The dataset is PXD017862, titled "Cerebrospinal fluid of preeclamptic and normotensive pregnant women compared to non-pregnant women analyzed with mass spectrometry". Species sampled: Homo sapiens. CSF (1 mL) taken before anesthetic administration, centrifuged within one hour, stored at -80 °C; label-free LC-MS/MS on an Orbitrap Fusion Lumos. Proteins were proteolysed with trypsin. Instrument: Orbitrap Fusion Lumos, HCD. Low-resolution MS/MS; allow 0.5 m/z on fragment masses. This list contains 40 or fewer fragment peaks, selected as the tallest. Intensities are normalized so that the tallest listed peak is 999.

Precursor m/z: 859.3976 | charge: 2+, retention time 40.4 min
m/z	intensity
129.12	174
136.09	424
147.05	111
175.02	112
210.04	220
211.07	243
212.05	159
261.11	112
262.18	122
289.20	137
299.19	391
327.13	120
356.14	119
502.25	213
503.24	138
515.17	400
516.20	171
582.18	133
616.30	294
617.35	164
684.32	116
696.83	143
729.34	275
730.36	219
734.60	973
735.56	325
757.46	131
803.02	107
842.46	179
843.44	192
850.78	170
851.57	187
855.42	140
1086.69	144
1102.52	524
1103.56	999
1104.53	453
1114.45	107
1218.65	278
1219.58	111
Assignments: 175.02: y1 +R, 289.20: y2 +N, 515.17: y4 +PE, 616.30: y5 +T, 729.34: y6 +L, 842.46: y7 +I, 1102.52: y9 +PY, 212.05: b2 +NP, 136.09: imm. Y, 516.20: y4 isotope
First choice: NPC[Carbamidomethyl]Q[Deamidated]DPYILTPENR
Reliability: 50%
Could also be: NPC[Carbamidomethyl]QDPYILTPEN[Deamidated]R, probability 25%; N[Deamidated]PC[Carbamidomethyl]QDPYILTPENR, probability 5%; another sequence or form, probability 20%
These differ only in where the modification sits.
From protein: EGF-containing fibulin-like extracellular matrix protein 1 (EFEMP1, Q12805); Residues: 363-376; Taxon: Homo sapiens; Precursor neutral mass: 1716.781 Da